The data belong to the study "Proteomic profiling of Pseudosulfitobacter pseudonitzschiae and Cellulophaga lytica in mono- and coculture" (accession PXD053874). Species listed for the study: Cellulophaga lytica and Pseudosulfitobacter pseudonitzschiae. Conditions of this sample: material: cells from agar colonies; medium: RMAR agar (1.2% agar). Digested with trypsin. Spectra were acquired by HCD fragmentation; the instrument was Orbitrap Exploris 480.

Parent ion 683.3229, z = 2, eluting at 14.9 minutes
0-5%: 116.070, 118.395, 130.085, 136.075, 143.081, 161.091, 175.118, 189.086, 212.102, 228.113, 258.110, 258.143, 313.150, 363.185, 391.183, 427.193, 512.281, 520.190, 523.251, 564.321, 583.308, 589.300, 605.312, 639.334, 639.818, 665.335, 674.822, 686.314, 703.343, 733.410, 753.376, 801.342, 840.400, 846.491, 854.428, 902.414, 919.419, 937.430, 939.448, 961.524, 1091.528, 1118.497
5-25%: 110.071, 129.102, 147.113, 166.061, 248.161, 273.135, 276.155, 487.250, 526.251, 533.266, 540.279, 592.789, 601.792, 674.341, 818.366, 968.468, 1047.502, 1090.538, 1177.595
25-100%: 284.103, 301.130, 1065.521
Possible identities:
1) YHPNTNLYDTK, probability 90%
PTMs: none; Theoretical neutral mass: 1364.6361 Da; Mass error: -3.5 ppm; Intensity explained: 67%; Bond coverage: 10 of 10; Protein's organism: Cellulophaga lytica; Specificity: one end was not made by the enzyme; Order not fixed by the main ion series: none
Annotated peaks:
y1: 147.113
y2: 248.161
y3: 363.185
y4: 526.251
y5: 639.334
y6: 753.376
y7: 854.428
y8: 968.468
y9: 1065.521
y9^2: 533.266
y10^2: 601.792
b2: 301.130
b7: 840.400
b9: 1118.497
y1-18: 129.102
y1-17: 130.085
y9-18: 1047.502
y10-18^2: 592.789
a2: 273.135
int. PN: 212.102
int. PNT: 313.150
int. PNTN: 427.193
int. PNTNL: 540.279
int. PNTNLY: 703.343
Imm-H: 110.071
Imm-Y: 136.075